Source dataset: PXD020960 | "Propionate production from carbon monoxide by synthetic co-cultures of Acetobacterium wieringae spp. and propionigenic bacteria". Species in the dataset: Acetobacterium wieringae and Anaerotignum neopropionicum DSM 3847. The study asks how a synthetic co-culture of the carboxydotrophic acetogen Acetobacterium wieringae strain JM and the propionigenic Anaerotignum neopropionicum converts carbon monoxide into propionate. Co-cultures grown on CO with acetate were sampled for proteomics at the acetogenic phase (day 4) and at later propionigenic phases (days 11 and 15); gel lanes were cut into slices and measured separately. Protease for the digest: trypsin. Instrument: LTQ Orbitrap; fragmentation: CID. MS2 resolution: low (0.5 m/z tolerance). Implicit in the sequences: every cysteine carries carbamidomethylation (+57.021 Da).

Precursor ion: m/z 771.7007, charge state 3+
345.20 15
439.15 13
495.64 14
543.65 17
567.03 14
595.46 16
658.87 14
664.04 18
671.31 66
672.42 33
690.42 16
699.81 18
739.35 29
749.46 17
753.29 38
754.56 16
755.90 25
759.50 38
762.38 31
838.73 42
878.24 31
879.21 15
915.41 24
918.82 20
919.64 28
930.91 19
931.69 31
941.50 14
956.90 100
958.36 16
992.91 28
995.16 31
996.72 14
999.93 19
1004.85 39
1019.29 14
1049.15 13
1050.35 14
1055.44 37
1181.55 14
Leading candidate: HNETPGLGALAAGEWNDQFTGK
Probability: 99%
Also possible: none
Modified residues: none | Precursor error: -0.8 ppm | Intensity explained: 28% | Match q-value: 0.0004 | Protein: Ion-translocating oxidoreductase complex subunit G (rnfG, A0A5D0WX22) | Residues: 137-158 | Residues the ladder does not order: H1-L7, N16-Q18, G21-K22
Peak annotations: y8 (995.16) | y10 (1181.55) | y14²⁺ (754.56) | b7 (749.46) | b9²⁺ (439.15) | b10²⁺ (495.64) | b12²⁺ (567.03) | b13²⁺ (595.46) | b15²⁺ (753.29) | b18²⁺ (931.69) | b19²⁺ (1004.85) | b20²⁺ (1055.44)